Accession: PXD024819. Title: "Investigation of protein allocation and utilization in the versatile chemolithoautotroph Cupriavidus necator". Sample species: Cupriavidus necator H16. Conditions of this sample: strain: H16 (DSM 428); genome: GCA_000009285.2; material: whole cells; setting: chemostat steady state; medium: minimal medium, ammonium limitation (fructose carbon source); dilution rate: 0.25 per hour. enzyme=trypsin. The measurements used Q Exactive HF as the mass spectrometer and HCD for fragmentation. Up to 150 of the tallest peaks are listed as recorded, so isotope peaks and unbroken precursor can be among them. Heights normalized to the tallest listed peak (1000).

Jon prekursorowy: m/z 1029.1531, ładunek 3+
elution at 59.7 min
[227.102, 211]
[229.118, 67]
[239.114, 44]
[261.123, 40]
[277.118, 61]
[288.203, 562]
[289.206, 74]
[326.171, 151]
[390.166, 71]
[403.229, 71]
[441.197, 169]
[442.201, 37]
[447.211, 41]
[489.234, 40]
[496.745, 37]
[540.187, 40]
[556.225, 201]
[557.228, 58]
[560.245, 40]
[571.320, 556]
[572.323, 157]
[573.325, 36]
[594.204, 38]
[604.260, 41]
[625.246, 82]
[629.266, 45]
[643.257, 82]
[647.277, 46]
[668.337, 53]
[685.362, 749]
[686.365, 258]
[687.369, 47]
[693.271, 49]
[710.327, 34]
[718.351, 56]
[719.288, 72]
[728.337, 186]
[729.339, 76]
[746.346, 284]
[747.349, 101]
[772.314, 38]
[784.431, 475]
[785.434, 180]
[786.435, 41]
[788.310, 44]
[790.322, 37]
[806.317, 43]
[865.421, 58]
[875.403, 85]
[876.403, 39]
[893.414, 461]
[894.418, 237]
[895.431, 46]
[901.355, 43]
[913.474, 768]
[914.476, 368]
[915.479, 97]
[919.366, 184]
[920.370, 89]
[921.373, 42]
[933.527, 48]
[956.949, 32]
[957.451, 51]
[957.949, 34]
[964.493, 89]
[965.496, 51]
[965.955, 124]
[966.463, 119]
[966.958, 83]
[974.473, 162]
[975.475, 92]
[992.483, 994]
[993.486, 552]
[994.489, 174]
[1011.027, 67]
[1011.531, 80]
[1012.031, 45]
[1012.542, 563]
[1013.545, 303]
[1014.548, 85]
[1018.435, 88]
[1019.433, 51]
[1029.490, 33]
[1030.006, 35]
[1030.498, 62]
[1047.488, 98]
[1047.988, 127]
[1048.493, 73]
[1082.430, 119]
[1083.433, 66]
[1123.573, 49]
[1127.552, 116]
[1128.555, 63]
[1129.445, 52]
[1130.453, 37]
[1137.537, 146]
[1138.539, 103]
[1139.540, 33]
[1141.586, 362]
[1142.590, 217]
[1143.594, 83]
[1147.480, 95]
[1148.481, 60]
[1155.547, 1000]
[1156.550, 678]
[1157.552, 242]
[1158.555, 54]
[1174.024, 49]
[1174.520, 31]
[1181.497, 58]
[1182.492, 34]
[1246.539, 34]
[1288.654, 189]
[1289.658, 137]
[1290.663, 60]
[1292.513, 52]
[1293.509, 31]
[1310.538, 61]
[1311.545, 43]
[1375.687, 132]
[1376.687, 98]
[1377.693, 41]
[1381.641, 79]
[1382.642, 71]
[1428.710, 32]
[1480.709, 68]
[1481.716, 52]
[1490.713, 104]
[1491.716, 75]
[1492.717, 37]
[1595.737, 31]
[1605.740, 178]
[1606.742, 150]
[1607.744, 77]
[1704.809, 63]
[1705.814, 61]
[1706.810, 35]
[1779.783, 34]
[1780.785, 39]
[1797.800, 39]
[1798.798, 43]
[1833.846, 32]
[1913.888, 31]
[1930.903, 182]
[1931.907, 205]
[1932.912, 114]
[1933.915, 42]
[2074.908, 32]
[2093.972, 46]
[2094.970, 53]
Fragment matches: 288.203 -> y2 +LR, 403.229 -> y3 +D, 571.320 -> y5 +PA, 685.362 -> y6 +N, 784.431 -> y7 +V, 913.474 -> y8 +E, 1012.542 -> y9 +V, 1141.586 -> y10 +E, 1288.654 -> y11 +F, 1375.687 -> y12 +S, 1490.713 -> y13 +D, 1605.740 -> y14 +D, 1704.809 -> y15 +V, 1833.846 -> y16 +E, 1930.903 -> y17 +P, 965.955 -> y17 2+, 2093.972 -> y18 +Y, 1047.488 -> y18 2+, 239.114 -> b2 +HT, 560.245 -> b5 +SFS, 647.277 -> b6 +S, 746.346 -> b7 +V, 893.414 -> b8 +F, 447.211 -> b8 2+, 992.483 -> b9 +V, 496.745 -> b9 2+, 1155.547 -> b10 +Y, 1381.641 -> b12 +PE, 1480.709 -> b13 +V, 1595.737 -> b14 +D, 1797.800 -> b16 +DS, 668.337 -> y6-NH3, 1123.573 -> y10-H2O, 1913.888 -> y17-NH3, 956.949 -> y17-H2O 2+, 629.266 -> b6-H2O, 728.337 -> b7-H2O, 875.403 -> b8-H2O, 974.473 -> b9-H2O, 1137.537 -> b10-H2O, 1779.783 -> b16-H2O, 718.351 -> a7, 865.421 -> a8, 964.493 -> a9, 1127.552 -> a10, 227.102 -> int. PE, 229.118 -> int. EV, 261.123 -> int. YP, 277.118 -> int. FE, 326.171 -> int. PEV, 390.166 -> int. YPE, 441.197 -> int. PEVD, 489.234 -> int. VYPE, 556.225 -> int. PEVDD, 643.257 -> int. PEVDDS, 289.206 -> y2 isotope, 442.201 -> int. PEVD isotope, 557.228 -> int. PEVDD isotope, 572.323 -> y5 isotope, 573.325 -> y5 2nd isotope, 686.365 -> y6 isotope, 687.369 -> y6 2nd isotope, 729.339 -> b7-H2O isotope, 747.349 -> b7 isotope, 785.434 -> y7 isotope, 786.435 -> y7 2nd isotope, 876.403 -> b8-H2O isotope, 894.418 -> b8 isotope, 914.476 -> y8 isotope, 915.479 -> y8 2nd isotope, 957.451 -> y17-H2O 2+ isotope, 957.949 -> y17-H2O 2+ 2nd isotope, 965.496 -> a9 isotope, 966.463 -> y17 2+ isotope, 966.958 -> y17 2+ 2nd isotope, 975.475 -> b9-H2O isotope, 993.486 -> b9 isotope, 994.489 -> b9 2nd isotope, 1013.545 -> y9 isotope, 1014.548 -> y9 2nd isotope, 1047.988 -> y18 2+ isotope, 1048.493 -> y18 2+ 2nd isotope, 1128.555 -> a10 isotope, 1138.539 -> b10-H2O isotope, 1139.540 -> b10-H2O 2nd isotope, 1142.590 -> y10 isotope, 1143.594 -> y10 2nd isotope, 1156.550 -> b10 isotope, 1157.552 -> b10 2nd isotope, 1158.555 -> b10 3rd isotope, 1289.658 -> y11 isotope, 1290.663 -> y11 2nd isotope, 1376.687 -> y12 isotope, 1377.693 -> y12 2nd isotope, 1382.642 -> b12 isotope, 1481.716 -> b13 isotope, 1491.716 -> y13 isotope, 1492.717 -> y13 2nd isotope, 1606.742 -> y14 isotope, 1607.744 -> y14 2nd isotope, 1705.814 -> y15 isotope, 1706.810 -> y15 2nd isotope, 1780.785 -> b16-H2O isotope, 1798.798 -> b16 isotope, 1931.907 -> y17 isotope, 1932.912 -> y17 2nd isotope, 1933.915 -> y17 3rd isotope, 2094.970 -> y18 isotope
Putative peptide: HTSFSSVFVYPEVDDSFEVEVNPADLR
Est. probability: 0.99
Also possible: none found
Mods: none
Chemical formula: C139H201N33O47
Monoisotopic mass: 3084.4353 Da
Error: +0.7 ppm
Cleavages seen: 21 of 26
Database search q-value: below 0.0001
Protein: Peptide chain release factor 2 (prfB, A0AAE5ZBJ8)
Residues: 216-242
Species: Cupriavidus necator
Observed mass: 3084.437 Da
Residues whose order the peaks leave open: H1-T2, S3-S5, P23-A24, L26-R27